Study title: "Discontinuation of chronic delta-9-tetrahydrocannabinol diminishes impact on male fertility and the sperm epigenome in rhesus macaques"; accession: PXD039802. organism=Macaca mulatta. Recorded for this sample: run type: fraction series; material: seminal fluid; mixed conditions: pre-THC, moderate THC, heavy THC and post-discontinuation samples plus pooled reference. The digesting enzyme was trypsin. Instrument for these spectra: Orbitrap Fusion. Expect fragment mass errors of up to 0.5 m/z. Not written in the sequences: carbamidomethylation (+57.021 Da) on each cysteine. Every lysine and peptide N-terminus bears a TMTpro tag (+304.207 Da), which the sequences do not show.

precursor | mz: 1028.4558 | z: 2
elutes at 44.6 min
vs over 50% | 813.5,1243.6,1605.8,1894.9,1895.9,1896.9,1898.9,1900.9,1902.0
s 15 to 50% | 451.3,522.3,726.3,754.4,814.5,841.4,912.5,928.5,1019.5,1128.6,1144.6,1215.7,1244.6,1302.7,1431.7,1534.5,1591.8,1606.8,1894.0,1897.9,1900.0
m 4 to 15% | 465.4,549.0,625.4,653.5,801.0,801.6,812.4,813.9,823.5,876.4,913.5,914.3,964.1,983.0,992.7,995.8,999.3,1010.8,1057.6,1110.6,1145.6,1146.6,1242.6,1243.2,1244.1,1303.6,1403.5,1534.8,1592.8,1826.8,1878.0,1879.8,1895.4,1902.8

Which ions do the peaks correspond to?
mz,ion
451.3,y1 +K
522.3,y2 +A
653.5,y3 +M
813.5,y4 +C
928.5,y5 +D
1057.6,y6 +E
1144.6,y7 +S
1215.7,y8 +A
1302.7,y9 +S
1431.7,y10 +E
1591.8,y11 +C
465.4,b1 +C
625.4,b2 +C
754.4,b3 +E
841.4,b4 +S
912.5,b5 +A
1128.6,b7 +SE
1243.6,b8 +D
1403.5,b9 +C
1534.5,b10 +M
1605.8,b11 +A
823.5,b4-H2O
1110.6,b7-H2O
726.3,a3
1019.5,precursor-H2O++
913.5,b5 isotope
1145.6,y7 isotope
1303.6,y9 isotope
1592.8,y11 isotope
1606.8,b11 isotope

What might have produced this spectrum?
CCESASEDCMAK (0.99)

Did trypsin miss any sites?
No site was missed.

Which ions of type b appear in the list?
b1, b2, b3, b4, b5, b7, b8, b9, b10 and b11.

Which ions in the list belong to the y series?
y1, y2, y3, y4, y5, y6, y7, y8, y9, y10 and y11.

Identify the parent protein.
Vitamin D-binding protein (GC, F6WR51), residues 281 to 292.